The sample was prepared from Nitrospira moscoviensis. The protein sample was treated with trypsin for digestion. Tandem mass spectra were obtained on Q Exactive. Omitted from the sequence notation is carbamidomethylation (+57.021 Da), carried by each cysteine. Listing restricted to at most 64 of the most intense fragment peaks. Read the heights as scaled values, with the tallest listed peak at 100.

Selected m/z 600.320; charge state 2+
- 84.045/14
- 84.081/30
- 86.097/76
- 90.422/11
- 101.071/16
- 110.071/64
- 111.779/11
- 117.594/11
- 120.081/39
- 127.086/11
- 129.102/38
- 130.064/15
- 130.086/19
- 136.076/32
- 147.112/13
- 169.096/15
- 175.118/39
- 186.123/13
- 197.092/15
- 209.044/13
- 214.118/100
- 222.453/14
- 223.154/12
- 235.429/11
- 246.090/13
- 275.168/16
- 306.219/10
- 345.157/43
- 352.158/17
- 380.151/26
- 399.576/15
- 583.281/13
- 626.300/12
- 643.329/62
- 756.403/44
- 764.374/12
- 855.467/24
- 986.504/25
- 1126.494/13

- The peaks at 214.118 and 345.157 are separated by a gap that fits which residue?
  Taking the difference yields 131.039, in agreement with methionine (M), residue mass 131.040.

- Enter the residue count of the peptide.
  Peptide length = 10 residues.

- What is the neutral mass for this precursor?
  The m/z less the proton mass (1.00728), all multiplied by 2, is 1198.625 Da.

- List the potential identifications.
  VNMVLPGWQR
Probability: 99%

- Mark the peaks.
  84.045: imm Q-NH3, 86.097: imm L/I, 101.071: imm Q, 175.118: y1+, 186.123: a2+, 197.092: b2-NH3+, 214.118: b2+, 246.090: int NM, 345.157: b3+, 626.300: y5-NH3+, 643.329: y5+

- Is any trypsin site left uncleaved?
  Zero.

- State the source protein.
  3-oxoacyl-(Acyl-carrier-protein) reductase (fabG, A0A0K2GC05), residues 191 to 200.

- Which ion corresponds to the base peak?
  m/z 214.118, ion b2+, the first 2 residues (VN), charge 1+.

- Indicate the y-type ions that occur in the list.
  y1 and y5.